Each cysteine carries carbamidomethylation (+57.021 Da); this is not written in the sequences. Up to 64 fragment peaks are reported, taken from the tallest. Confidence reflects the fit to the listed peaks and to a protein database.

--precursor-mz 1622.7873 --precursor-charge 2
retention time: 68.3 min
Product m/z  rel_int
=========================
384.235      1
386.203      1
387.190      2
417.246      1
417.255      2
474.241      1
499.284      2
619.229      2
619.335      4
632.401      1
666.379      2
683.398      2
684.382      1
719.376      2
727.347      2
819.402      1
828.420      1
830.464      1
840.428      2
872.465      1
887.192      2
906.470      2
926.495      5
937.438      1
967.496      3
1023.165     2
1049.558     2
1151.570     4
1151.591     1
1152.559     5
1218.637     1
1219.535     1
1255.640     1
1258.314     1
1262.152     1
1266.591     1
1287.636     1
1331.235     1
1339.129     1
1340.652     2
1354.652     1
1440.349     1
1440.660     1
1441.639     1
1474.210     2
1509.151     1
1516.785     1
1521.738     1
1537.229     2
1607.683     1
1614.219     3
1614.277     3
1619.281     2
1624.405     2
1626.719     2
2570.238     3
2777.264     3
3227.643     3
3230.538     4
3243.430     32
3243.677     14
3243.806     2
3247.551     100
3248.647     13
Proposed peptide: LANSIAISSAANSSAFIDASSDPSYNATTNVGK
Est. probability: 90%
PTMs: none
Chemical formula: C137H218N38O53
Mass error: +2.1 ppm
Backbone bonds with an ion: 11 of 32
Protein: Uncharacterized protein (D1632_03360, A0A3M7LG17)
Residues: 29-61
Species: Chryseobacterium nematophagum
Order not fixed by the main ion series: L1-S4, A6-I7, S8-S14, A15-I17, D18-A19, P23-S24, Y25-A27, N30-K33
Marked peaks: 417.246 = y4 | 619.335 = y6 +TT | 967.496 = y9 +YNA | 1151.570 = y11 +PS | 1266.591 = y12 +D | 1440.660 = y14 +SS | 1626.719 = y16 +DA | 386.203 = b4 | 499.284 = b5 +I | 683.398 = b7 +AI | 1287.636 = b14 | 1521.738 = y31-H2O++ | 666.379 = b7-NH3 | 1614.277 = prec-NH3++

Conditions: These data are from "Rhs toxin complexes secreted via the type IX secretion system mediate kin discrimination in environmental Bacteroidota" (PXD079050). Organism(s): Chryseobacterium nematophagum. Recorded for this sample: material: culture supernatant (secreted proteins); genotype: wild type; time: overnight culture; extract: TCA precipitation. enzyme=trypsin. MS used: timsTOF HT.